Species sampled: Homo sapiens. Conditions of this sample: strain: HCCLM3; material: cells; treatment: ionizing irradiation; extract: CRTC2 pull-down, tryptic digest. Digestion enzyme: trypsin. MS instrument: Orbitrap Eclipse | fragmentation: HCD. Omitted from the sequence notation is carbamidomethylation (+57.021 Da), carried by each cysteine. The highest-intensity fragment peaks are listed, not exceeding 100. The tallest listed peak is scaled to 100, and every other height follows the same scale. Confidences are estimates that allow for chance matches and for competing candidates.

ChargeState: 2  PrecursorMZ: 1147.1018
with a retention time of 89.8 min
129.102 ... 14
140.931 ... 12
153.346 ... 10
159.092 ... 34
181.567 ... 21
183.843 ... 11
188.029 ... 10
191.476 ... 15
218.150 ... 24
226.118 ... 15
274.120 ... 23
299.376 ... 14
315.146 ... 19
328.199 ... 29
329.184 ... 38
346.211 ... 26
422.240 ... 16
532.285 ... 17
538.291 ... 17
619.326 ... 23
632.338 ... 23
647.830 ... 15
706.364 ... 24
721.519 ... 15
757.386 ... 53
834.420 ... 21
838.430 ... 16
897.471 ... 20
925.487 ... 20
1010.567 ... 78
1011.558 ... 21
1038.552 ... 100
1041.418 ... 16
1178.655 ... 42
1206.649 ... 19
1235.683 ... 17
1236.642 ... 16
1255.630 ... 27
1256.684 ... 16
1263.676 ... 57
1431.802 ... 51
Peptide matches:
#1 MGPAMLRPALPAGPVGASSWQAK: firm, 99%
PTMs: none | Formula: C102H165N29O27S2 | Intensity explained: 72% | From protein: G2 and S phase-expressed protein 1 (GTSE1, Q9NYZ3) | Protein positions: 376-398
Marked peaks: 1038.552 -> b10 | 1010.567 -> a10 | 1263.676 -> b13 | 757.386 -> b7 | 1178.655 -> a12 | 329.184 -> y3-NH3 | 159.092 -> W immonium | 328.199 -> y3-H2O | 1255.630 -> y13 | 346.211 -> y3 | 218.150 -> y2 | 706.364 -> y6 | 274.120 -> int SW | 632.338 -> b13++ | 619.326 -> y5 | 834.420 -> y8 | 925.487 -> b9 | 315.146 -> int WQ | 1206.649 -> b12 | 1235.683 -> a13 | 532.285 -> y4 | 422.240 -> int PAGPV | 226.118 -> int GPA | 129.102 -> y1-H2O